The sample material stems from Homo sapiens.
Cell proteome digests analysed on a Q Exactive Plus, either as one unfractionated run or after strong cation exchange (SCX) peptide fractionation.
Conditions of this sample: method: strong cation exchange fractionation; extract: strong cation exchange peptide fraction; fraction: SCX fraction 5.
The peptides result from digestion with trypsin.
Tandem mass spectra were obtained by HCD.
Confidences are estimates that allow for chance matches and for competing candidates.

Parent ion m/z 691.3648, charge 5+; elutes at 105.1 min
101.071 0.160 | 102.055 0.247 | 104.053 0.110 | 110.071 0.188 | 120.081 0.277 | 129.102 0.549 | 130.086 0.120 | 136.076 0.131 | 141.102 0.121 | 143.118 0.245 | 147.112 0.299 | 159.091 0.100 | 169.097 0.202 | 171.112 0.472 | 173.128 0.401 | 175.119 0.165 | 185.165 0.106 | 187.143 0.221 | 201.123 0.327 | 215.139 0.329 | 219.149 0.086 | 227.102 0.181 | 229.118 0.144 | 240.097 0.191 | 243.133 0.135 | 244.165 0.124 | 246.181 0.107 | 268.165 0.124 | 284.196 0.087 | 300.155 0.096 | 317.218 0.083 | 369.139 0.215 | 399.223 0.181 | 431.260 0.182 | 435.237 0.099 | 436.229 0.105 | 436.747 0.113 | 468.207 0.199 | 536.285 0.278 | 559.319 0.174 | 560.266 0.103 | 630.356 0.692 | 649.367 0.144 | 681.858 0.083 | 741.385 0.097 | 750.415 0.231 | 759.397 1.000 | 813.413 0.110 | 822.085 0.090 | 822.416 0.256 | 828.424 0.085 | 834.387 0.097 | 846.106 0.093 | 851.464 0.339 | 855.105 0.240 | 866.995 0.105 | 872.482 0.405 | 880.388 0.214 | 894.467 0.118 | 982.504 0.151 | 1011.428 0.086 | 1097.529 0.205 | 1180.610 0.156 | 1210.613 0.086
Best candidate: QQEVIADKQMSVKEDLDKVEPAVIEAQNAVK
Posterior probability: 90%
Theoretical neutral mass: 3451.7868 Da | Cleavages seen: 8 of 30 | Protein match: Cytoplasmic dynein 1 heavy chain 1 (DYNC1H1, Q14204) | Position in protein: 3267-3297 | Taxon: Homo sapiens | Neutral mass: 3451.788 Da | Residues whose order the peaks leave open: Q1-V23
Ion assignments:
759.397: y7
630.356: y6
129.102: y1-H2O
872.482: y8
147.112: y1
102.055: imm. E
369.139: b3-NH3
468.207: b4-NH3
240.097: b2-NH3
431.260: y4
399.223: int(VIAD)
559.319: y5
101.071: a1
268.165: int(PAV)
130.086: y1-NH3
894.467: b8-H2O
436.747: y8²⁺
104.053: imm. M
246.181: y2
741.385: y7-H2O
300.155: int(IAD)
284.196: int(VIA)
317.218: y3